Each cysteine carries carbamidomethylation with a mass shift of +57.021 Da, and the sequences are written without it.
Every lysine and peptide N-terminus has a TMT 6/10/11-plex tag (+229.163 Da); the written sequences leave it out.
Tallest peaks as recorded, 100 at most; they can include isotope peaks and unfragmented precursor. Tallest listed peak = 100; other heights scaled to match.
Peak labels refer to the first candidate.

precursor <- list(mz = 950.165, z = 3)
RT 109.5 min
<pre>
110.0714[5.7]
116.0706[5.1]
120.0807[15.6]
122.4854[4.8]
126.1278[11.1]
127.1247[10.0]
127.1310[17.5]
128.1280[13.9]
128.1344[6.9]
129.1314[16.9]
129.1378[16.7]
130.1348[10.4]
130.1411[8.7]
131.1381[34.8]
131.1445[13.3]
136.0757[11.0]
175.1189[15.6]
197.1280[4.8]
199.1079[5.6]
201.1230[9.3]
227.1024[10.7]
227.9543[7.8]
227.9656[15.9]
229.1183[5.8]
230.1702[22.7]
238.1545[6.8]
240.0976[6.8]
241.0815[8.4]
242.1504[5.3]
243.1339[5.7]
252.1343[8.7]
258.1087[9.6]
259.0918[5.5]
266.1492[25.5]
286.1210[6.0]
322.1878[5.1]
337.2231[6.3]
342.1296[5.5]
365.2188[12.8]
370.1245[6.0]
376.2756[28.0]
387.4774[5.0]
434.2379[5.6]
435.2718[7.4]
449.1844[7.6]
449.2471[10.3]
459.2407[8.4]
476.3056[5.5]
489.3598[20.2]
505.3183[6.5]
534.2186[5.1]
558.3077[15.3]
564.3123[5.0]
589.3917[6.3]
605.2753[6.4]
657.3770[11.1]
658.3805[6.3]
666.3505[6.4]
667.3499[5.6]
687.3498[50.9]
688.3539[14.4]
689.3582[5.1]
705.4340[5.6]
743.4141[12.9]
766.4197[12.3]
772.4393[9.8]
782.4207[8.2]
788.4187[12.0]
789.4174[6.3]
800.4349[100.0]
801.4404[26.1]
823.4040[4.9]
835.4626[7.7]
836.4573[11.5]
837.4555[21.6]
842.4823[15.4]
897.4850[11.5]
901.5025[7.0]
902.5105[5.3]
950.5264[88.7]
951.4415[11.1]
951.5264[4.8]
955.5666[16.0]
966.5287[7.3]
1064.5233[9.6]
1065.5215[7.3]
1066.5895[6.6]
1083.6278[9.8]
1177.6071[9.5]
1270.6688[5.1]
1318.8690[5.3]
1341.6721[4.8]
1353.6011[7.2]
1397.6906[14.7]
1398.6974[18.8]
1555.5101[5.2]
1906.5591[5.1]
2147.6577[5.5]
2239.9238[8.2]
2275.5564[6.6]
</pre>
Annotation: y_1+ +R = 175.1189; y_2+ +F = 322.1878; y_3+ +L = 435.2718; y_4+ +E = 564.3123; y_8+ = 1064.5233; y_9+ +L = 1177.6071; y_11+ +GY = 1397.6906; b_2+ +ND = 459.2407; b_3+ +V = 558.3077; b_4+ +E = 687.3498; b_5+ +L = 800.4349; b_6+ +P = 897.4850; b_5-H2O+ = 782.4207; a_5+ = 772.4393; int. PPA = 266.1492; int. PPAV = 365.2188; imm(F) = 120.0807; imm(Y) = 136.0757; whole tag = 230.1702; reporter ion = 126.1278; reporter ion = 127.1247; reporter ion = 127.1310; reporter ion = 128.1280; reporter ion = 128.1344; reporter ion = 129.1314; reporter ion = 129.1378; reporter ion = 130.1348; reporter ion = 130.1411; reporter ion = 131.1381; reporter ion = 131.1445; b_4+ 13C = 688.3539; b_4+ 13C2 = 689.3582; b_5+ 13C = 801.4404; y_8+ 13C = 1065.5215; y_11+ 13C = 1398.6974
Sequence: NDVELPPAVSSLGYLLEEEELFR (0.99)
Modified residues: only the fixed ones | Formula: C126[13C]4H203N28[15N]O42 | Theoretical neutral mass: 2847.4745 Da | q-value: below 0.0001 | Precursor neutral mass: 2847.473 Da | Stretches of unproven order: N1-D2, P7-L12, G13-Y14, L16-E19

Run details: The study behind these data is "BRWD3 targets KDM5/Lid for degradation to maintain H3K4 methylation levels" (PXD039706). Material from Drosophila melanogaster was analysed. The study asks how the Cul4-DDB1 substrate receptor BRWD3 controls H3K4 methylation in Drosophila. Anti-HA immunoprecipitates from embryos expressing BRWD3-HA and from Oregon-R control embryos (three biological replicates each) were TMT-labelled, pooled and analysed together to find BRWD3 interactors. Sample details: material: embryos; time: 18-24 h after egg laying; extract: anti-HA immunoprecipitation; mixed conditions: BRWD3-HA IP and Oregon-R control IP, 3 replicates each. Digestion of the proteins employed trypsin. Instrument: Orbitrap Fusion; fragmentation: HCD.